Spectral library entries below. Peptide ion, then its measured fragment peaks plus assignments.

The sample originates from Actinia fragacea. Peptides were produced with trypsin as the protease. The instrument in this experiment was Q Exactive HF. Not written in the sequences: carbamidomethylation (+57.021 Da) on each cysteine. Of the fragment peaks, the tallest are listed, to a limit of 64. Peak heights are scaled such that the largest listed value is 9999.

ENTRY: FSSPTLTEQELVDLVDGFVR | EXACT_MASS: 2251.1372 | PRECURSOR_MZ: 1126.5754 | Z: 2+
Product m/z & RelativeIntensity & ion \\
120.081 & 1614 & imm(F) \\
136.075 & 1048 &  \\
171.112 & 779 & int PT-CO \\
175.118 & 2065 & y1 \\
181.097 & 1599 & int PT-H2O \\
185.091 & 629 & int SP \\
199.107 & 1548 & int PT \\
215.138 & 862 & int TL \\
217.096 & 907 & b2-H2O \\
268.128 & 1362 & int SPT-H2O \\
274.186 & 942 & y2 \\
286.138 & 1101 & int SPT \\
294.180 & 1625 & int PTL-H2O \\
304.128 & 1318 & b3-H2O \\
312.191 & 1592 & int PTL \\
355.159 & 716 &  \\
381.211 & 663 &  \\
395.227 & 1252 &  \\
399.222 & 724 & int SPTL \\
413.236 & 1076 & int PTLT \\
421.253 & 633 & y3 \\
450.233 & 1155 &  \\
468.243 & 873 &  \\
474.229 & 2863 &  \\
478.276 & 9999 & y4 \\
482.258 & 641 &  \\
502.228 & 1141 & b5-H2O \\
520.237 & 682 & b5 \\
524.270 & 851 &  \\
542.280 & 1033 & int PTLTE \\
587.313 & 735 &  \\
593.302 & 4243 & y5 \\
597.299 & 1129 &  \\
615.310 & 1417 & b6-H2O \\
633.323 & 727 & b6 \\
670.340 & 1036 & int PTLTEQ \\
692.370 & 2776 & y6 \\
698.345 & 724 &  \\
716.361 & 853 & b7-H2O \\
799.380 & 1226 &  \\
805.454 & 5190 & y7 \\
894.461 & 785 &  \\
894.963 & 1029 &  \\
920.480 & 8861 & y8 \\
956.999 & 756 & y17-H2O 2+ \\
957.500 & 1329 & y17-NH3 2+ \\
966.005 & 2031 & y17 2+ \\
1000.512 & 679 & y18-H2O 2+ \\
1001.013 & 1044 & y18-NH3 2+ \\
1019.549 & 5766 & y9 \\
1030.548 & 640 &  \\
1132.632 & 6010 & y10 \\
1261.676 & 4436 & y11 \\
1371.717 & 697 & y12-H2O \\
1372.712 & 1673 & y12-NH3 \\
1389.733 & 5068 & y12 \\
1500.760 & 1039 & y13-H2O \\
1518.774 & 6562 & y13 \\
1601.793 & 589 &  \\
1602.807 & 861 & y14-NH3 \\
1619.822 & 9789 & y14 \\
1732.902 & 1774 & y15 \\
1787.902 & 637 &  \\
1833.948 & 887 & y16 \\
$$$$
How sure: 0.99

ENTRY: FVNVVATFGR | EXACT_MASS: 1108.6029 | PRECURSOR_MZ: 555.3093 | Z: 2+
Product m/z & RelativeIntensity & ion \\
103.054 & 178 &  \\
110.071 & 310 &  \\
120.081 & 9770 & imm(F) \\
129.102 & 1300 &  \\
130.086 & 156 &  \\
131.081 & 169 &  \\
136.075 & 1772 &  \\
141.102 & 178 &  \\
147.112 & 315 &  \\
158.092 & 377 & y1-NH3 \\
169.097 & 419 &  \\
173.128 & 666 &  \\
175.118 & 763 & y1 \\
178.086 & 168 &  \\
186.123 & 2739 & int VN-CO \\
199.180 & 223 &  \\
201.123 & 292 &  \\
214.118 & 2170 & int VN \\
215.114 & 246 & y2-NH3 \\
216.134 & 203 &  \\
219.148 & 8617 & a2 \\
223.107 & 370 &  \\
232.140 & 308 & y2 \\
247.143 & 3664 & b2 \\
251.102 & 220 &  \\
254.149 & 304 & int VAT-H2O \\
268.165 & 166 &  \\
272.160 & 180 & int VAT \\
296.160 & 164 &  \\
301.190 & 182 &  \\
313.186 & 1069 & int VNV \\
341.181 & 177 &  \\
361.185 & 4738 & b3 \\
367.233 & 170 &  \\
379.208 & 609 & y3 \\
412.227 & 254 &  \\
415.233 & 321 &  \\
431.754 & 169 &  \\
432.259 & 878 & a4 \\
460.253 & 975 & b4 \\
463.229 & 232 & y4-NH3 \\
480.255 & 1582 & y4 \\
514.301 & 312 &  \\
525.312 & 172 &  \\
533.282 & 193 & y5-H2O \\
534.267 & 271 & y5-NH3 \\
551.291 & 6445 & y5 \\
575.336 & 218 &  \\
632.348 & 287 & y6-H2O \\
633.337 & 175 & y6-NH3 \\
650.359 & 9564 & y6 \\
674.406 & 155 &  \\
683.419 & 296 &  \\
749.427 & 2673 & y7 \\
791.415 & 244 &  \\
845.462 & 169 & y8-H2O \\
846.443 & 784 & y8-NH3 \\
863.470 & 9999 & y8 \\
874.442 & 250 &  \\
945.511 & 175 & y9-NH3 \\
962.535 & 451 & y9 \\
973.508 & 550 &  \\
1048.610 & 423 &  \\
1049.611 & 474 &  \\
$$$$
How sure: 0.99

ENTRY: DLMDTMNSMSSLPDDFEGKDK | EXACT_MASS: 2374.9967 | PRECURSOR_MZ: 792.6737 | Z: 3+
Product m/z & RelativeIntensity & ion \\
101.071 & 687 &  \\
104.053 & 3379 & imm(M) \\
120.081 & 1907 & imm(F) \\
129.102 & 1804 & y1-H2O \\
136.075 & 3152 &  \\
143.117 & 1551 &  \\
147.112 & 1382 & y1 \\
159.091 & 2394 &  \\
171.112 & 1330 &  \\
183.112 & 689 &  \\
187.144 & 1565 &  \\
201.123 & 9999 & a2 \\
228.134 & 2600 &  \\
229.117 & 4336 & b2 \\
247.074 & 655 &  \\
271.175 & 1487 &  \\
278.152 & 662 &  \\
299.170 & 3342 &  \\
330.111 & 677 & int MDT-H2O \\
330.164 & 722 &  \\
348.121 & 852 & int MDT \\
370.244 & 959 &  \\
398.239 & 835 &  \\
447.255 & 782 & y4 \\
474.195 & 862 &  \\
501.241 & 1763 &  \\
525.738 & 1559 & y9 2+ \\
557.782 & 651 &  \\
576.298 & 626 & y5 \\
593.299 & 1051 &  \\
620.284 & 992 &  \\
678.379 & 851 &  \\
696.283 & 911 &  \\
705.350 & 967 & y6-H2O \\
719.276 & 609 &  \\
719.348 & 887 &  \\
743.361 & 682 &  \\
755.361 & 645 &  \\
773.360 & 619 &  \\
783.315 & 1833 &  \\
832.434 & 636 &  \\
854.353 & 4111 &  \\
886.443 & 688 &  \\
951.916 & 627 &  \\
953.416 & 646 & y8 \\
967.436 & 1109 &  \\
979.502 & 912 &  \\
1001.474 & 1418 &  \\
1008.928 & 626 & y18 2+ \\
1032.459 & 1031 & y9-H2O \\
1050.468 & 7231 & y9 \\
1073.560 & 2588 &  \\
1114.552 & 927 &  \\
1163.551 & 835 & y10 \\
1185.602 & 1938 &  \\
1186.642 & 3147 &  \\
1250.581 & 1069 & y11 \\
1285.703 & 937 &  \\
1337.620 & 2005 & y12 \\
1338.607 & 1240 &  \\
1370.674 & 1045 &  \\
1485.712 & 1229 &  \\
1555.687 & 610 & y14 \\
2415.135 & 731 &  \\
$$$$
How sure: 0.99

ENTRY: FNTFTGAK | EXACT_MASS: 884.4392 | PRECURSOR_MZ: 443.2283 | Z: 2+
Product m/z & RelativeIntensity & ion \\
101.071 & 422 &  \\
103.054 & 220 &  \\
104.053 & 251 &  \\
110.071 & 1052 &  \\
120.081 & 9999 & imm(F) \\
129.102 & 1857 & y1-H2O \\
130.086 & 1130 & y1-NH3 \\
136.075 & 3232 &  \\
147.112 & 2157 & y1 \\
157.097 & 270 &  \\
157.133 & 224 &  \\
171.149 & 250 &  \\
173.128 & 623 &  \\
175.086 & 341 &  \\
175.118 & 917 &  \\
185.092 & 249 &  \\
187.144 & 991 &  \\
192.101 & 1708 &  \\
201.123 & 624 & y2-NH3 \\
207.112 & 1037 &  \\
210.512 & 298 &  \\
215.138 & 322 &  \\
216.097 & 223 & int NT \\
217.097 & 1152 &  \\
218.149 & 385 & y2 \\
221.128 & 240 &  \\
229.118 & 219 &  \\
235.107 & 413 &  \\
237.123 & 1511 &  \\
244.165 & 492 &  \\
245.091 & 669 & b2-NH3 \\
260.196 & 435 &  \\
262.118 & 883 & b2 \\
265.118 & 405 &  \\
272.170 & 268 &  \\
275.170 & 1093 & y3 \\
302.149 & 235 &  \\
310.660 & 1115 &  \\
320.656 & 227 &  \\
376.218 & 1385 & y4 \\
436.229 & 350 &  \\
523.261 & 1154 &  \\
523.292 & 329 &  \\
525.310 & 282 &  \\
526.315 & 438 &  \\
537.277 & 625 &  \\
576.307 & 276 &  \\
596.385 & 300 &  \\
597.388 & 654 &  \\
603.288 & 249 &  \\
620.312 & 3144 &  \\
624.332 & 1717 & y6 \\
624.383 & 284 &  \\
625.384 & 1055 &  \\
640.304 & 221 &  \\
650.361 & 785 &  \\
658.387 & 507 &  \\
673.386 & 327 &  \\
688.360 & 384 &  \\
710.471 & 470 &  \\
720.367 & 457 & y7-H2O \\
721.349 & 1218 & y7-NH3 \\
738.374 & 1192 & y7 \\
738.465 & 263 &  \\
$$$$
How sure: 0.99

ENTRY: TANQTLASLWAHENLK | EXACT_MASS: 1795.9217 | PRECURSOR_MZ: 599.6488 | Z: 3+
Product m/z & RelativeIntensity & ion \\
101.071 & 2257 & imm(Q) \\
102.055 & 825 & imm(E) \\
110.071 & 2673 & imm(H) \\
120.081 & 5180 &  \\
129.102 & 3857 & y1-H2O \\
130.065 & 840 &  \\
130.086 & 1570 & y1-NH3 \\
132.076 & 2119 &  \\
136.075 & 2425 &  \\
143.118 & 1127 &  \\
145.097 & 9999 & a2 \\
147.112 & 2614 & y1 \\
157.133 & 1412 &  \\
159.091 & 4104 & imm(W) \\
171.112 & 1131 &  \\
173.092 & 4589 & b2 \\
175.118 & 987 &  \\
182.081 & 1037 &  \\
185.128 & 2949 &  \\
187.143 & 2071 &  \\
199.107 & 815 &  \\
201.123 & 834 &  \\
207.112 & 2776 &  \\
210.229 & 1178 &  \\
215.138 & 2314 &  \\
226.082 & 1647 &  \\
227.102 & 862 &  \\
235.107 & 3630 &  \\
243.108 & 3132 &  \\
249.122 & 2455 &  \\
254.149 & 3054 & int LAS-H2O \\
272.159 & 2756 & int LAS \\
277.118 & 3381 &  \\
322.154 & 1111 &  \\
329.148 & 2717 &  \\
356.143 & 1202 &  \\
373.225 & 901 &  \\
374.238 & 1091 & y3 \\
401.219 & 945 &  \\
428.249 & 3708 &  \\
486.258 & 865 & y4-NH3 \\
503.281 & 1210 & y4 \\
537.313 & 8017 &  \\
549.288 & 1359 & y9 2+ \\
584.807 & 2439 & y10 2+ \\
640.339 & 3325 & y5 \\
691.873 & 1123 & y12 2+ \\
707.417 & 2027 &  \\
711.376 & 4152 & y6 \\
744.278 & 903 &  \\
747.392 & 929 & y13-NH3 2+ \\
808.465 & 1999 &  \\
828.407 & 2095 &  \\
897.454 & 3935 & y7 \\
914.384 & 1365 &  \\
915.381 & 1548 &  \\
921.548 & 1297 &  \\
922.551 & 1380 &  \\
988.556 & 832 &  \\
1010.542 & 1063 & y8 \\
1029.537 & 1073 &  \\
1097.569 & 2318 & y9 \\
1168.607 & 2790 & y10 \\
1281.682 & 903 & y11 \\
$$$$
How sure: 0.99

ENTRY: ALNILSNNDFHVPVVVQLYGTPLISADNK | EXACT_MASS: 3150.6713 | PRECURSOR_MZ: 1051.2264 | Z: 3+
Product m/z & RelativeIntensity & ion \\
101.071 & 983 & imm(Q) \\
129.102 & 809 & y1-H2O \\
136.075 & 732 & imm(Y) \\
157.133 & 1609 & a2 \\
185.128 & 2268 & b2 \\
197.128 & 1428 & int VP \\
200.139 & 1905 & int LN-CO \\
211.143 & 992 & int PL \\
214.154 & 781 &  \\
228.134 & 3752 & int LN \\
261.155 & 1699 & y2 \\
296.196 & 1442 & int VPV \\
299.170 & 9999 & b3 \\
327.201 & 899 & int VVQ \\
341.217 & 2306 & int LNI \\
367.232 & 811 &  \\
369.212 & 839 & int GTPL \\
376.181 & 1158 & y3 \\
384.259 & 3410 & a4 \\
412.254 & 6308 & b4 \\
447.219 & 1564 & y4 \\
480.316 & 829 &  \\
482.295 & 726 & int PLISA \\
497.342 & 943 & a5 \\
508.311 & 1173 & b5-NH3 \\
523.323 & 718 & int PVVVQ \\
525.338 & 1916 & b5 \\
534.250 & 7099 & y5 \\
597.321 & 1169 & int PLISAD \\
647.333 & 2719 & y6 \\
715.276 & 1102 &  \\
727.311 & 887 &  \\
767.901 & 1481 & b14 2+ \\
808.921 & 793 & b15-NH3 2+ \\
814.344 & 3501 &  \\
817.433 & 1183 & b15 2+ \\
857.470 & 9970 & y8 \\
867.473 & 779 &  \\
927.427 & 2727 &  \\
958.516 & 2336 & y9 \\
997.527 & 978 & y10-H2O \\
1010.464 & 1005 &  \\
1015.539 & 8422 & y10 \\
1088.571 & 738 & b20-H2O 2+ \\
1109.536 & 1299 &  \\
1123.554 & 887 &  \\
1160.594 & 1243 & y11-H2O \\
1178.601 & 7753 & y11 \\
1208.602 & 891 &  \\
1222.617 & 917 &  \\
1239.607 & 1484 & b11 \\
1291.686 & 3369 & y12 \\
1314.676 & 1086 &  \\
1321.668 & 1174 &  \\
1336.662 & 1369 &  \\
1338.678 & 3977 & b12 \\
1402.726 & 1334 & y13-NH3 \\
1419.755 & 1136 & y13 \\
1449.746 & 1551 &  \\
1518.809 & 1140 & y14 \\
1534.799 & 1055 & b14 \\
1633.867 & 929 & b15 \\
1732.935 & 1071 & b16 \\
1814.002 & 1445 & y17 \\
$$$$
How sure: 0.99